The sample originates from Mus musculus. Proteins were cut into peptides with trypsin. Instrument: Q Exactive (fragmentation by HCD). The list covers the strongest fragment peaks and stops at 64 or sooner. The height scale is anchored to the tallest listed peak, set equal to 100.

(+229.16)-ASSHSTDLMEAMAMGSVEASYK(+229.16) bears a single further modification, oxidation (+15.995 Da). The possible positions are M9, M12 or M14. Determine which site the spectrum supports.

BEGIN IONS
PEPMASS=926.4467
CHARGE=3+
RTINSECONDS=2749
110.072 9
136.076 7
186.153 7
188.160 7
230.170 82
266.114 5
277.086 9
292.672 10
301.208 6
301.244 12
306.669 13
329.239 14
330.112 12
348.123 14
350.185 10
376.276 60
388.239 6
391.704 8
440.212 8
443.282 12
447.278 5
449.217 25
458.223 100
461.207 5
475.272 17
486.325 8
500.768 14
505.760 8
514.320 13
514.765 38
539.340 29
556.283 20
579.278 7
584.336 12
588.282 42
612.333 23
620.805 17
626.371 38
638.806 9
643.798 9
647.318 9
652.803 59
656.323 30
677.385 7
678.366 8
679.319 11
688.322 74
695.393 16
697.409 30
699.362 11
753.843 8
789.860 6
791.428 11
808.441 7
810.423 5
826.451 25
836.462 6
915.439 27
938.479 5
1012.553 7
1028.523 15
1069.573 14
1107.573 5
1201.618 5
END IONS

The ions b9^2+ at 588.282, b10^2+ at 652.803 and b11^2+ at 688.322 fit M9 and not M12. b9^2+ at 588.282, b10^2+ at 652.803 and b11^2+ at 688.322: consistent with M9, not with M14. The modification is on M9: (+229.16)-ASSHSTDLM(+15.99)EAMAMGSVEASYK(+229.16).

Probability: 0.99
Matched peaks: {"110.07": "imm. H", "136.08": "imm. Y", "230.17": "whole tag", "277.09": "internal-M(+15.99)E", "301.21": "b1", "306.67": "b4^2+", "330.11": "internal-M(+15.99)EA-H2O", "348.12": "internal-M(+15.99)EA", "350.19": "b5^2+", "376.28": "y1", "388.24": "b2", "391.70": "b6-H2O^2+", "447.28": "a3", "449.22": "b7-H2O^2+", "458.22": "b7^2+", "461.21": "internal-LM(+15.99)EA", "475.27": "b3", "505.76": "b8-H2O^2+", "514.77": "b8^2+", "539.34": "y2", "579.28": "b9-H2O^2+", "584.34": "a4", "588.28": "b9^2+", "612.33": "b4", "626.37": "y3", "643.80": "b10-H2O^2+", "652.80": "b10^2+", "679.32": "b11-H2O^2+", "688.32": "b11^2+", "697.41": "y4", "699.36": "b5", "753.84": "b12^2+", "808.44": "y5-H2O", "826.45": "y5", "915.44": "b7", "1012.55": "y7", "1028.52": "b8", "1069.57": "y8"}